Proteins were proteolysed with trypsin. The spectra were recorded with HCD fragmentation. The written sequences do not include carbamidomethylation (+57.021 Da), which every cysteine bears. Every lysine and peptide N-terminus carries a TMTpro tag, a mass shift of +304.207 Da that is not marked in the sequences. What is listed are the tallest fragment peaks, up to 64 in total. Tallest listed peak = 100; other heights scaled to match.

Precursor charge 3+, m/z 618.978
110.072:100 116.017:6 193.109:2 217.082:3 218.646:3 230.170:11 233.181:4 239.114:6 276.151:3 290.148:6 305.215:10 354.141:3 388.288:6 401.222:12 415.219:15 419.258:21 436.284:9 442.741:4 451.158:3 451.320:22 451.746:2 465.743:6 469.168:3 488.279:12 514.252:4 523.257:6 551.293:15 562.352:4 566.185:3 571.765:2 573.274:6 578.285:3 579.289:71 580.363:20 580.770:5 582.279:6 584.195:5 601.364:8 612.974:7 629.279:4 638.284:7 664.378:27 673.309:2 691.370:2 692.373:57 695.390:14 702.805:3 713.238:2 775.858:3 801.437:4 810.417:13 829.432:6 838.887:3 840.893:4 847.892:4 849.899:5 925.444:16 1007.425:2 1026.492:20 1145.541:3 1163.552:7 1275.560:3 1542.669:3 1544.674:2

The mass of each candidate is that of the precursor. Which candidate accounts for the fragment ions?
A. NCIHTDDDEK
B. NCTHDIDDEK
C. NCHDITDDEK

A = NCIHTDDDEK. Matched b and y fragment ions: 19 for A, 11 for B and 11 for C.

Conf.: 99%
Fragment matches: 110.07 immonium H; 217.08 int. TD; 239.11 int. HT; 305.22 whole tag; 354.14 int. HTD; 415.22 b4++; 419.26 b1; 451.32 y1; 465.74 b5++; 469.17 int. HTDD; 514.25 b6-H2O++; 523.26 b6++; 551.29 a2; 562.35 y2-H2O; 571.77 b7-H2O++; 573.27 y7-H2O++; 579.29 b2; 580.36 y2; 580.77 b7++; 582.28 y7++; 612.97 precursor-H2O+++; 629.28 b8-H2O++; 638.28 b8++; 664.38 a3; 692.37 b3; 695.39 y3; 702.81 b9++; 801.44 a4; 810.42 y4; 829.43 b4; 925.44 y5; 1026.49 y6; 1145.54 y7-H2O; 1163.55 y7; 1275.56 b8